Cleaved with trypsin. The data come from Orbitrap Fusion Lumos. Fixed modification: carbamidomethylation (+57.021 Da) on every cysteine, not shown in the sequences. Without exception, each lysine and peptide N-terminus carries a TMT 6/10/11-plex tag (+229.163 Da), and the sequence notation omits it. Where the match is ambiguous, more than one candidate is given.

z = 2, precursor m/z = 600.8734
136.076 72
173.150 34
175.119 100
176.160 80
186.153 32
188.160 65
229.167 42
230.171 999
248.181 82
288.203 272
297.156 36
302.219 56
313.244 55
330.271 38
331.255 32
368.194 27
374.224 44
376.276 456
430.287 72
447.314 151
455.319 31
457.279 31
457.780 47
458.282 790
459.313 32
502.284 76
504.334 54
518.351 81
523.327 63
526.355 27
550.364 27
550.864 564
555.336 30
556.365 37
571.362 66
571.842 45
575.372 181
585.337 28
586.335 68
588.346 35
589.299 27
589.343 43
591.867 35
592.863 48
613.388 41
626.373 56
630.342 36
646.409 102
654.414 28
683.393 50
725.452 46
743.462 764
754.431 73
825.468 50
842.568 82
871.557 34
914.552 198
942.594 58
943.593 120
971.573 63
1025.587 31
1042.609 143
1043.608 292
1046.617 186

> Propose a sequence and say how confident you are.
{"DIPQAAK": "99%"}

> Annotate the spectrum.
mz,ion
230.171,whole tag
297.156,internal PQA
368.194,internal PQAA
376.276,y1
430.287,a2
447.314,y2
458.282,b2
518.351,y3
555.336,b3
591.867,parent-H2O^2
646.409,y4
683.393,b4
743.462,y5
754.431,b5
825.468,b6

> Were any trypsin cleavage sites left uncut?
There are none.